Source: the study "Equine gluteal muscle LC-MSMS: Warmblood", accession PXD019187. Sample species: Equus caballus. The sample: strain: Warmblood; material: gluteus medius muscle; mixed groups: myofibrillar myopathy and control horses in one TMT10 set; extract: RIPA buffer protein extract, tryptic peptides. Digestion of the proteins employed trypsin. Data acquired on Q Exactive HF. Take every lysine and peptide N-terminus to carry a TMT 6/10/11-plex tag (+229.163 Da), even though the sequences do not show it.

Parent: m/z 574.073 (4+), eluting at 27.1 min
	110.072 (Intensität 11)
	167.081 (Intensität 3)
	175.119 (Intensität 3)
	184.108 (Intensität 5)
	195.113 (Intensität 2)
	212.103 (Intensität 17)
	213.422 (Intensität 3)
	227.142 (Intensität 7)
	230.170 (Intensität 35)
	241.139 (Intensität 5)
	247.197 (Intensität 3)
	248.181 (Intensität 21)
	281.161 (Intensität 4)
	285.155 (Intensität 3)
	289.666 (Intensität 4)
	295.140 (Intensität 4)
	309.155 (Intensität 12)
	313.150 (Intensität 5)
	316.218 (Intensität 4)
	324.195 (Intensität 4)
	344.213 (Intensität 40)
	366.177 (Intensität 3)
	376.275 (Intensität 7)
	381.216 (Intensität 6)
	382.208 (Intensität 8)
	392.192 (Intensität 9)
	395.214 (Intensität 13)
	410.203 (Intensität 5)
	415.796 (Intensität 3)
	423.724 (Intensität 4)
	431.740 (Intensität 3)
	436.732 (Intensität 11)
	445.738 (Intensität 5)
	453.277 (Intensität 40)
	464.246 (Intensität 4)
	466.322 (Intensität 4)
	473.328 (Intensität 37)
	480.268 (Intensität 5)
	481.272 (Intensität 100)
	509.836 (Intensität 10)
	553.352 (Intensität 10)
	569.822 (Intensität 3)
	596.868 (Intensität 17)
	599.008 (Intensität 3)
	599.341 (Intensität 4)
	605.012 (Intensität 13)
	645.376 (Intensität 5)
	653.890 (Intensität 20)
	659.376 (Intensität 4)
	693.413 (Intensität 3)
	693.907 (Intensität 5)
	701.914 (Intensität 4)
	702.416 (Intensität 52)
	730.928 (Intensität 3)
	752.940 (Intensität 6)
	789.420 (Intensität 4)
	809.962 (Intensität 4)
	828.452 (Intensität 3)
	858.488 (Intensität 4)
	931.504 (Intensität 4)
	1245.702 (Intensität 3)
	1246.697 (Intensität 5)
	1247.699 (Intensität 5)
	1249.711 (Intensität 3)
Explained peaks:
m/z 376.275: y1 +K
m/z 473.328: y2 +P
m/z 415.796: y3++ +K
m/z 466.322: y4++ +T
m/z 509.836: y5++ +S
m/z 553.352: y6++ +S
m/z 596.868: y7++ +S
m/z 653.890: y8++ +N
m/z 702.416: y9++ +P
m/z 752.940: y10++ +T
m/z 809.962: y11++ +N
m/z 858.488: y12++ +P
m/z 605.012: y13+++ +P
m/z 344.213: b1 +N
m/z 481.272: b2 +H
m/z 241.139: b2++
m/z 289.666: b3++ +P
m/z 789.420: b5 +PN
m/z 395.214: b5++
m/z 445.738: b6++ +T
m/z 645.376: y8-NH3++
m/z 693.413: y9-H2O++
m/z 693.907: y9-NH3++
m/z 464.246: b2-NH3
m/z 436.732: b6-H2O++
m/z 316.218: a1
m/z 453.277: a2
m/z 569.822: precursor-NH3++++
m/z 184.108: int. PN-CO
m/z 195.113: int. PP
m/z 212.103: int. PN
m/z 295.140: int. PNT-H2O
m/z 309.155: int. PPN
m/z 313.150: int. PNT
m/z 410.203: int. PPNT
m/z 110.072: Imm-H
m/z 230.170: whole tag
Peptide: NHPPNTPNSSSTKPK
Assignment confidence: 0.99
Mods: only the fixed ones
Calculated mass: 2292.2795 Da
Intensity explained: 80%
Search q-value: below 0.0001
Measured neutral mass: 2292.263 Da
Order not shown by the fragments: none